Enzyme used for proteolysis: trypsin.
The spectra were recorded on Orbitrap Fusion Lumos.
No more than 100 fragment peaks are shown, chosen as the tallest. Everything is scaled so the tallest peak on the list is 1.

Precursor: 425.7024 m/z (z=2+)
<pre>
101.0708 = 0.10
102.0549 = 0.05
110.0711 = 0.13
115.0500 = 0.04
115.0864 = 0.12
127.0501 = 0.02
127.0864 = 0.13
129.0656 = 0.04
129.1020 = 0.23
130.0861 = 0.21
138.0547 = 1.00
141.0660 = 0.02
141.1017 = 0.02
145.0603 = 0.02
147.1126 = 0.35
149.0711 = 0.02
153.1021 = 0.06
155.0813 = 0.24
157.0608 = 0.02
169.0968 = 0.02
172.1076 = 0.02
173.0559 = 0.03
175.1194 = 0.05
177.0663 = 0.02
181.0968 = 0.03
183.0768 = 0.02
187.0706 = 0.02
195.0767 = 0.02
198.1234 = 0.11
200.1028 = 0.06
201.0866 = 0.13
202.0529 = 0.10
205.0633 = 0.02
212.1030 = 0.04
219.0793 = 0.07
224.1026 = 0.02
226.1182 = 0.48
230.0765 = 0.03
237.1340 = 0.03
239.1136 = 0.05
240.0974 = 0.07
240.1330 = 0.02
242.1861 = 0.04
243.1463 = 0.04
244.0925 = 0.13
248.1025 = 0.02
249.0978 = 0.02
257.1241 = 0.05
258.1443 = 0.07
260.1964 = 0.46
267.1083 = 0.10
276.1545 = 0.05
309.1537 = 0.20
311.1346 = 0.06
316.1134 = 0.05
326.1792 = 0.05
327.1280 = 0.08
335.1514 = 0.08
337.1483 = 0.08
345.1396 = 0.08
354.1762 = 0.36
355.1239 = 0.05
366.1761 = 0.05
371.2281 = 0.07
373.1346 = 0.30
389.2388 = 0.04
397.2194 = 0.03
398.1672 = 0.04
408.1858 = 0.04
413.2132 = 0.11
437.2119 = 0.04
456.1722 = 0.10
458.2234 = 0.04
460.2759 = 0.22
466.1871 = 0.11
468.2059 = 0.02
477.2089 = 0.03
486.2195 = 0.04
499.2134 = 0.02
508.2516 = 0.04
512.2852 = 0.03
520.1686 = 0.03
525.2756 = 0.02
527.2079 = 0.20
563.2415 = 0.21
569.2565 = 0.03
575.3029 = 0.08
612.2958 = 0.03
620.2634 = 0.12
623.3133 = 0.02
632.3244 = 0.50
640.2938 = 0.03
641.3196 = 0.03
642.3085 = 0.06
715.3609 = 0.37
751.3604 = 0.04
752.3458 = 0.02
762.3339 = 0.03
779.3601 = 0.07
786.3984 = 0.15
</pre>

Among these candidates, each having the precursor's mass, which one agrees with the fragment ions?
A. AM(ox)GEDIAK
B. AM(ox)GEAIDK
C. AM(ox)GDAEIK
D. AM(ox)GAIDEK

Option C. Matched fragment ions of the b and y series: 6 for A, 5 for B, 8 for C and 6 for D.

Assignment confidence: 0.99
Fragment matches: 632.3244 y6; 260.1964 y2; 715.3609 y7-64; 147.1126 y1; 373.1346 internal GDAE; 155.0813 b2-64; 129.1020 y1-18; 460.2759 y4; 130.0861 y1-17; 527.2079 b6-64; 244.0925 internal GDA; 327.1280 b4-64; 575.3029 y5; 219.0793 b2; 779.3601 y7; 371.2281 y3-18; 316.1134 internal DAE; 102.0549 imm. E; 398.1672 b5-64; 242.1861 y2-18; 389.2388 y3; 212.1030 b3-64; 640.2938 b7-64; 762.3339 y7-17